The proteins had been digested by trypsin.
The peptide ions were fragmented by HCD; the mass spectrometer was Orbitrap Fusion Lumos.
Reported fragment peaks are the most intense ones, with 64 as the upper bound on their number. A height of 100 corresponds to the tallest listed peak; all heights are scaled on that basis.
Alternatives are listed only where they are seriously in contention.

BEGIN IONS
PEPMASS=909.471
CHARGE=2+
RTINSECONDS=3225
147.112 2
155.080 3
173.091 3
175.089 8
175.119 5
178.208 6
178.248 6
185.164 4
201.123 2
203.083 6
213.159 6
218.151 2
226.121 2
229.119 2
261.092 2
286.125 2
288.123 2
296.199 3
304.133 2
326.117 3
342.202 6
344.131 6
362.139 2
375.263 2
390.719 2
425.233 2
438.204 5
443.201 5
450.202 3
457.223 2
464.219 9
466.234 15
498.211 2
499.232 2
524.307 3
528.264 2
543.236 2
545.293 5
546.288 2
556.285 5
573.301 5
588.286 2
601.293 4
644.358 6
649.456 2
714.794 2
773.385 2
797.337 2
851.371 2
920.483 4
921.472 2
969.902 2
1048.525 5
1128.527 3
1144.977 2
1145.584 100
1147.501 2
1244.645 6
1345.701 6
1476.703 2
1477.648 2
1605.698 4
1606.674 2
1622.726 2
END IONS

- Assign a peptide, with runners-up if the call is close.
  LVEMTVPGAFEVPMAAR 99%

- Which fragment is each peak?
  1145.584 y11
342.202 b3
213.159 b2
1244.645 y12
644.358 y6
1345.701 y13
344.131 internal EMT-H2O
545.293 y5
175.119 y1
556.285 b5-H2O
1048.525 y10
573.301 y11^2+
185.164 a2
920.483 y8
528.264 y5-NH3
362.139 internal EMT
229.119 internal VE
773.385 y7
201.123 internal TV
226.121 internal PGA
261.092 internal EM

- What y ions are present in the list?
  y1, y5, y6, y7, y8, y10, y11, y12 and y13.

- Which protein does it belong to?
  Uncharacterized protein (I4F81_002105, A0ACC3BNM2, Pyropia yezoensis), residues 112 to 128.

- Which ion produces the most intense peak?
  The ion y11 gives the peak at m/z 1145.584; it corresponds to the last 11 residues (PGAFEVPMAAR), charge 1+.